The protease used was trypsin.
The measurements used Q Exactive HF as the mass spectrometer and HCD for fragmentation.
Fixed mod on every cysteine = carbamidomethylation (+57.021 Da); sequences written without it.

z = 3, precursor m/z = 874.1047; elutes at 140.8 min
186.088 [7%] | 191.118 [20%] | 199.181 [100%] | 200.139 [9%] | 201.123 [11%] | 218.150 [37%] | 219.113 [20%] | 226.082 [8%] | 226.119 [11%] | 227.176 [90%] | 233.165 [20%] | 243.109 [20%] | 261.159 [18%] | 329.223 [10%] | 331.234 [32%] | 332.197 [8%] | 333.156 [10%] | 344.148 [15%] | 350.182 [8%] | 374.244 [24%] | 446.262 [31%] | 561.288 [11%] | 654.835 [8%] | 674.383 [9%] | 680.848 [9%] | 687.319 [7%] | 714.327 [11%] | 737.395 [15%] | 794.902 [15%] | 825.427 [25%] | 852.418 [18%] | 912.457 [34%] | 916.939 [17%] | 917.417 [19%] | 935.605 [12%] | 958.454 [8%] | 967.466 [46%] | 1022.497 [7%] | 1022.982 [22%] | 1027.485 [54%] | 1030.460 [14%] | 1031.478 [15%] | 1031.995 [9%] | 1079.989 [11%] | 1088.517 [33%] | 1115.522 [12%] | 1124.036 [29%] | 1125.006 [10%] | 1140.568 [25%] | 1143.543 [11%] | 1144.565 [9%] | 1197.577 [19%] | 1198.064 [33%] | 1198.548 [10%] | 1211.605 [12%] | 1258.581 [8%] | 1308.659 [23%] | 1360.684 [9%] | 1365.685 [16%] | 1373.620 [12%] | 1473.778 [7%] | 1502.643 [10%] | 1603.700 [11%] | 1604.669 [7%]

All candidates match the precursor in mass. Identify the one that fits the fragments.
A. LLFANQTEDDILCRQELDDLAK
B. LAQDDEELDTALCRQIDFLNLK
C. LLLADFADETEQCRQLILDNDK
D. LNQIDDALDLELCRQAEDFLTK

LLFANQTEDDILCRQELDDLAK, option A. The b and y ion matches total 19 for A, 2 for B, 2 for C and 0 for D.

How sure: 99%
Matched peaks: 186.09: AN internal, 191.12: FA-CO internal, 199.18: a2, 200.14: y2-H2O, 201.12: y2-NH3, 218.15: y2, 219.11: FA internal, 227.18: b2, 233.17: LF-CO internal, 243.11: NQ internal, 261.16: LF internal, 331.23: y3, 332.20: LFA internal, 333.16: FAN internal, 344.15: DDI internal, 374.24: b3, 446.26: y4, 561.29: y5, 674.38: y6, 680.85: y11 2+, 737.40: y12 2+, 794.90: y13 2+, 852.42: y14 2+, 916.94: y15 2+, 958.45: y16-H2O 2+, 967.47: y16 2+, 1022.50: y17-H2O 2+, 1022.98: y17-NH3 2+, 1031.48: y17 2+, 1079.99: y18-NH3 2+, 1088.52: y18 2+, 1115.52: y19-NH3 2+, 1124.04: y19 2+, 1197.58: y20 2+, 1360.68: y11, 1473.78: y12